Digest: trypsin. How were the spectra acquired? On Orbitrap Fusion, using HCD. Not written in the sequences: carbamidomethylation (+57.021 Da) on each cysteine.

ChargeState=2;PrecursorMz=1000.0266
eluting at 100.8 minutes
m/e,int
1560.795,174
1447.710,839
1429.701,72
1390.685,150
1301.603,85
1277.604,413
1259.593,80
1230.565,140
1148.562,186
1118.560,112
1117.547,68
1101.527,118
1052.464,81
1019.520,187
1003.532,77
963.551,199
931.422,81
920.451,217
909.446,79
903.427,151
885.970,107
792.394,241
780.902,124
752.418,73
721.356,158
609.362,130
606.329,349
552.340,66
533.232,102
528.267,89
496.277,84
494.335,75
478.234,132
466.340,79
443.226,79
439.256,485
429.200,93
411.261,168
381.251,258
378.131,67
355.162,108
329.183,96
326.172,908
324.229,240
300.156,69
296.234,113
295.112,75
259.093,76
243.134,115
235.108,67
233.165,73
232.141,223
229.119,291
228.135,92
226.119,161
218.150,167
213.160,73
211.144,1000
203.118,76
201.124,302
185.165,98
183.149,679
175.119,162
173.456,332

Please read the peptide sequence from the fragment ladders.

Charge 2+ and m/z 1000.0266 put the neutral mass of the precursor at 1998.039 Da.

The y-ion series, read from the C-terminus, with a start of 19.018 (water plus a proton):
y2 218.150: +199.132 = possibly A + K (order not shown)
y4 478.234: +260.084 = possibly E + M (order not shown)
y5 606.329: +128.095 = K
y6 721.356: +115.027 = D
y7 792.394: +71.038 = A
y8 920.451: +128.057 = Q
y9 1019.520: +99.069 = V
y10 1148.562: +129.042 = E
y11 1277.604: +129.042 = E
y12 1390.685: +113.081 = L/I
y13 1447.710: +57.025 = G
y14 1560.795: +113.085 = L/I
Beyond the last y ion, up to the whole peptide (MH+): 438.25 = a gap that this step does not resolve

b series (read from the N-terminus; start 1.007, a proton):
b2 229.119: +228.112 = possibly D + L/I, or E + V, or M + P (order not shown)
b3 326.172: +97.053 = P
b4 439.256: +113.084 = L/I
b5 552.340: +113.084 = L/I
b6 609.362: +57.022 = G

Result: [228.112]PLLGLEEVQADK[260.084][199.132], incomplete where a mass is shown. Read L as L or I.

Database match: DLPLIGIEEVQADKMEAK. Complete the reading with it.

The gap of 228.112 is DL, calculated 228.111.
The gap of 260.084 is ME, calculated 260.083.
The gap of 199.132 is AK, calculated 199.132.
Peptide mass: 1998.034 Da (calculated).

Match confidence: near certain
Assignments: 211.144 (LP internal), 326.172 (b3), 1447.710 (y13), 183.149 (LP-CO internal), 439.256 (b4), 1277.604 (y11), 606.329 (y5), 201.124 (a2), 229.119 (b2), 381.251 (PLIG internal), 792.394 (y7), 324.229 (LPL internal), 920.451 (y8), 1019.520 (y9), 1148.562 (y10), 1560.795 (y14), 411.261 (a4), 218.150 (y2), 721.356 (y6), 903.427 (y8-NH3), 1390.685 (y12), 478.234 (y4), 609.362 (b6), 780.902 (y14(2+)), 243.134 (IE internal), 885.970 (y16(2+)), 329.183 (y3-H2O), 429.200 (GIEE internal), 228.135 (VQ internal), 1259.593 (y11-H2O), 443.226 (QADK internal), 259.093 (EE internal), 494.335 (PLIGI internal), 1429.701 (y13-H2O), 300.156 (GIE internal), 552.340 (b5)